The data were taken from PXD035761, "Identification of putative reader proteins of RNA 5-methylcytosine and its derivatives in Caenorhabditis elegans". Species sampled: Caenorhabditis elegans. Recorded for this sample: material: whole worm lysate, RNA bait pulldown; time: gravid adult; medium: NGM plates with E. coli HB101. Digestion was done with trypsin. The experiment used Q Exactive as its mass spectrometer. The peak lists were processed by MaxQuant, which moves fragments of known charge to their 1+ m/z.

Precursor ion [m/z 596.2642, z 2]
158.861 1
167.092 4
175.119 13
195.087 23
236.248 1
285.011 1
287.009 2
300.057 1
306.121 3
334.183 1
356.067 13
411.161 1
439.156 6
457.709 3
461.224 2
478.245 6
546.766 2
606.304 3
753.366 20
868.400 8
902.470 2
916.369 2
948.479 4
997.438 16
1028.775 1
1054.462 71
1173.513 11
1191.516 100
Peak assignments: [(175.119, "y1"), (478.245, "y4"), (606.304, "y5"), (753.366, "y6"), (868.400, "y7"), (997.438, "y8"), (1054.462, "y9"), (195.087, "b2"), (439.156, "b4"), (916.369, "b8"), (461.224, "y4-NH3"), (306.121, "b3-H2O"), (167.092, "a2"), (411.161, "a4"), (1191.516, "parent")]
Proposed sequence: HGEDFQAMTR
Conf.: near certain, 99%
Lower-ranked matches: nothing close
Molecular formula: C49H74N16O17S
Monoisotopic mass: 1190.5139 Da
Intensity explained: 86%
Protein: Nucleolar protein 16 (nol-16, Q94402)
Residues: 148-157
Species: Caenorhabditis elegans
Observed mass: 1190.514 Da
Stretches of unproven order: A7-M8